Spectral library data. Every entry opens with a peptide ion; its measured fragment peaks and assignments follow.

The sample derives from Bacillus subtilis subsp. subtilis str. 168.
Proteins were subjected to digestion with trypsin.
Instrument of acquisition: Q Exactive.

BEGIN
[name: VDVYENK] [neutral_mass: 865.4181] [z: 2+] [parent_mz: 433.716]
102.055: 57 [Imm-E]; 110.072: 362; 120.082: 38; 129.102: 307 [y1-H2O]; 130.086: 148 [y1-NH3]; 136.076: 99 [Imm-Y]; 138.092: 162; 143.118: 36; 147.113: 314 [y1]; 157.134: 999
159.011: 63; 161.007: 39; 166.061: 52; 169.098: 142; 172.072: 47; 185.128: 244; 187.108: 243 [a2]; 192.069: 107; 212.103: 45; 215.103: 284 [b2]
226.119: 71; 240.135: 35; 243.145: 31 [y2-H2O]; 244.129: 22 [y2-NH3]; 244.165: 22; 247.132: 61; 251.149: 42; 258.100: 70; 258.145: 67; 261.156: 228 [y2]
275.125: 107; 276.157: 62; 293.114: 62; 304.177: 62; 304.877: 41; 311.171: 39; 322.187: 169; 329.219: 36; 347.193: 76; 372.189: 61 [y3-H2O]
373.177: 33 [y3-NH3]; 378.168: 29 [DVY internal]; 382.208: 48; 390.199: 58 [y3]; 391.850: 28; 397.713: 29; 399.234: 44; 408.142: 22; 430.268: 48; 431.251: 80
459.249: 72; 499.302: 41; 527.298: 143; 545.294: 53; 553.263: 198 [y4]; 558.304: 115; 626.366: 36; 652.329: 153 [y5]; 656.320: 62; 657.357: 312
674.340: 56; 767.355: 209 [y6]; 794.412: 74; 931.471: 103
END
Probability: 0.99

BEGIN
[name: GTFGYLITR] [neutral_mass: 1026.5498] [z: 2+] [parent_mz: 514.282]
101.071: 195; 108.263: 60; 110.071: 47; 120.081: 999 [Imm-F]; 129.102: 157; 136.076: 213 [Imm-Y]; 169.134: 163; 171.114: 73; 175.118: 88 [y1]; 197.127: 82
221.128: 57; 256.202: 60; 276.168: 55 [y2]; 277.119: 64; 325.186: 75; 502.334: 149 [y4]; 665.402: 72 [y5]; 722.420: 310 [y6]; 869.494: 73 [y7]; 1245.906: 60
END
Probability: 0.99